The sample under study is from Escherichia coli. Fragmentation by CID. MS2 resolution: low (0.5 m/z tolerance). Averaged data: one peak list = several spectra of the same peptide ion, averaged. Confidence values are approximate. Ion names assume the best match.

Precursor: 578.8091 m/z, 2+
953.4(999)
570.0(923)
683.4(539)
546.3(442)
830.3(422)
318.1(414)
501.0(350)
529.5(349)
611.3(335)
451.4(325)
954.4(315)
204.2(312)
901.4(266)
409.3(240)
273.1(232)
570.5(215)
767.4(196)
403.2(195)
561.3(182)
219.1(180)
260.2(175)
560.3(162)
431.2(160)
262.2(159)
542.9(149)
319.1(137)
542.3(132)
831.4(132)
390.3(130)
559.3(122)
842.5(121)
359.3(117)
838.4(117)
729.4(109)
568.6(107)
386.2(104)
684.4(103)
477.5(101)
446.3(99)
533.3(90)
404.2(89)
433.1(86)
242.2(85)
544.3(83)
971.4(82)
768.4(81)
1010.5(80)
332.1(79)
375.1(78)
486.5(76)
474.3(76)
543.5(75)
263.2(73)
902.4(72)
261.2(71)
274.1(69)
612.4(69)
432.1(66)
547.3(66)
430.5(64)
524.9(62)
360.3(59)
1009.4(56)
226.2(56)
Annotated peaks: 204.2 = y2+, 319.1 = y3+, 390.3 = y4+, 446.3 = a5+, 451.4 = y9++, 474.3 = b5+, 501.0 = y10++, 529.5 = y11++, 546.3 = y6+, 547.3 = y6+ isotope, 570.0 = p-H2O++, 611.3 = b6+, 612.4 = b6+ isotope, 683.4 = y7+, 684.4 = y7+ isotope, 767.4 = b8+, 768.4 = b8+ isotope, 830.3 = y8+, 831.4 = y8+ isotope, 838.4 = b9+, 901.4 = y9+, 902.4 = y9+ isotope, 953.4 = b10+, 954.4 = b10+ isotope, 1010.5 = b11+
Ranking: {"VGVAFHGVADGK": "very strong"}
Taxon: Escherichia coli